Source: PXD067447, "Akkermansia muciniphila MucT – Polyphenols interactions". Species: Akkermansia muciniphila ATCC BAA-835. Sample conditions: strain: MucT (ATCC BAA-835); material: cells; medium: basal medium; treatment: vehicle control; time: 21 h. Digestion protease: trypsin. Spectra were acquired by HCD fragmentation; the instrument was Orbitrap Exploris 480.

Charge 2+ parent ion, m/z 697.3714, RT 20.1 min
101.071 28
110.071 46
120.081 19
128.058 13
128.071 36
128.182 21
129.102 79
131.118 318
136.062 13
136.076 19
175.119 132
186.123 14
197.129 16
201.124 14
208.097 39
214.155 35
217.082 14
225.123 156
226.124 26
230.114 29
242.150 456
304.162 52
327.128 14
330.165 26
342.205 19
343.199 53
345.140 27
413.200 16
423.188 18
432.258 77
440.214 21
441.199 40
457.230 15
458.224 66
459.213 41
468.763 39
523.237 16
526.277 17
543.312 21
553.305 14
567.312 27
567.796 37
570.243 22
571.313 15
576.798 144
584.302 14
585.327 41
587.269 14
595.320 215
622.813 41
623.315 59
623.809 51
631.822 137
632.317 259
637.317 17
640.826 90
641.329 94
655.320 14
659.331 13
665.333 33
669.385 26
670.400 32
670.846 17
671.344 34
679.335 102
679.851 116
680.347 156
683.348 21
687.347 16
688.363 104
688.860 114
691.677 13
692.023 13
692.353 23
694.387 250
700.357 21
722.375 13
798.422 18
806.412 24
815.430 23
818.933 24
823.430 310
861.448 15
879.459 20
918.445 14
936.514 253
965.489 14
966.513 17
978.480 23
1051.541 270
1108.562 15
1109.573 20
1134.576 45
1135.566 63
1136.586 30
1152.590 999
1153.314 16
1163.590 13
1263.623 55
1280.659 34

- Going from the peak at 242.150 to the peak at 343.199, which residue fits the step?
  It works out to 101.049, which fits threonine (T) (residue mass 101.048).

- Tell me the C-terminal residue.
  Arginine (R)

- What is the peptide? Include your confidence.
  LQTDLEVYKER, secure

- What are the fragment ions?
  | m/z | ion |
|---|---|
| 175.119 | y1 |
| 304.162 | y2 |
| 432.258 | y3 |
| 595.320 | y4 |
| 694.387 | y5 |
| 823.430 | y6 |
| 936.514 | y7 |
| 468.763 | y7++ |
| 1051.541 | y8 |
| 526.277 | y8++ |
| 1152.590 | y9 |
| 576.798 | y9++ |
| 1280.659 | y10 |
| 640.826 | y10++ |
| 242.150 | b2 |
| 343.199 | b3 |
| 458.224 | b4 |
| 571.313 | b5 |
| 700.357 | b6 |
| 806.412 | y6-NH3 |
| 1134.576 | y9-H2O |
| 1135.566 | y9-NH3 |
| 567.796 | y9-H2O++ |
| 1263.623 | y10-NH3 |
| 631.822 | y10-H2O++ |
| 632.317 | y10-NH3++ |
| 225.123 | b2-NH3 |
| 440.214 | b4-H2O |
| 441.199 | b4-NH3 |
| 214.155 | a2 |
| 543.312 | a5 |
| 688.363 | parent-H2O++ |
| 688.860 | parent-NH3++ |
| 217.082 | internal TD |
| 230.114 | internal QT |
| 327.128 | internal QTD-H2O |
| 330.165 | internal TDL |
| 342.205 | internal LEV |
| 345.140 | internal QTD |
| 457.230 | internal DLEV |
| 101.071 | imm Q |
| 136.076 | imm Y |
| 226.124 | b2-NH3 13C |
| 641.329 | y10++ 13C |